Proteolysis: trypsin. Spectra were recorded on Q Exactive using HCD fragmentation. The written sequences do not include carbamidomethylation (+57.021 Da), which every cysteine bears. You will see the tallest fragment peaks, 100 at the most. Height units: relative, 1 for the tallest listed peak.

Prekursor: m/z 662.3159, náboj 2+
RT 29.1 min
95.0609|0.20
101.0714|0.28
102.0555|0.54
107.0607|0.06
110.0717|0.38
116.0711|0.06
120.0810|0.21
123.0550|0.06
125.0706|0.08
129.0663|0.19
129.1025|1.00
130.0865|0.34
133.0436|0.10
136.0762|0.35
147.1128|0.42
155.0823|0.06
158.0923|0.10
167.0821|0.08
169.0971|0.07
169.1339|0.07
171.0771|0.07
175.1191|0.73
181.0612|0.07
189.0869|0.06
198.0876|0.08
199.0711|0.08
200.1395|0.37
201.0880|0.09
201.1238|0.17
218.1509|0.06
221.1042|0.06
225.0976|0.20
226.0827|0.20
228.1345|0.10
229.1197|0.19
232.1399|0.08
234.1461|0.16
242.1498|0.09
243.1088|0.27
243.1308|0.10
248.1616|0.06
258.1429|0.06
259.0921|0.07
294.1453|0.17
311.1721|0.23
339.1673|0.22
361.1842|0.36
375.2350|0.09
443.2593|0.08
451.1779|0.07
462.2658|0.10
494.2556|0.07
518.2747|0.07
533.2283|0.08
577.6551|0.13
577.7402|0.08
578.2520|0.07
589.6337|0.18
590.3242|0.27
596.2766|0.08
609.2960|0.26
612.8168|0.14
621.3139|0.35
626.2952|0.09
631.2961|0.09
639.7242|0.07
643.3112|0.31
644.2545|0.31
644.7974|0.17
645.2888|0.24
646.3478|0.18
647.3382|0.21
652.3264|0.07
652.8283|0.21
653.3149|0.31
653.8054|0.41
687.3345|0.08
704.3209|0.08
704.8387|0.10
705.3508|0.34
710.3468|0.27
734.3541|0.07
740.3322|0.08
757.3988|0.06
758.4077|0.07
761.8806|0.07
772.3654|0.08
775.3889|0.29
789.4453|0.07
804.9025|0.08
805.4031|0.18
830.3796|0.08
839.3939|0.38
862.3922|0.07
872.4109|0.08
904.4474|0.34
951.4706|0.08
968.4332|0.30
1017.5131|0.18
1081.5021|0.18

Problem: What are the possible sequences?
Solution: QNLEETM[Oxidation]SSLR
Probability: 0.99

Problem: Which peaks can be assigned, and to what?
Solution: 101.0714 a(1)+, 102.0555 immonium E, 158.0923 y(1)-NH3+, 175.1191 y(1)+, 225.0976 b(2)-H2O+, 226.0827 b(2)-NH3+, 243.1088 b(2)+, 339.1673 b(3)-NH3+, 375.2350 y(3)+, 462.2658 y(4)+, 596.2766 b(5)-H2O+, 609.2960 y(5)+, 646.3478 y(6)-CH4SO+, 653.3149 prec-H2O++, 653.8054 prec-NH3++, 710.3468 y(6)+, 775.3889 y(7)-CH4SO+, 839.3939 y(7)+, 968.4332 y(8)+, 1017.5131 y(9)-CH4SO+, 1081.5021 y(9)+

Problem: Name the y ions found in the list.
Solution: y1, y3, y4, y5, y6, y7, y8 and y9.

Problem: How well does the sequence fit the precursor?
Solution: Calculated m/z: 662.3141; error: +2.7 ppm.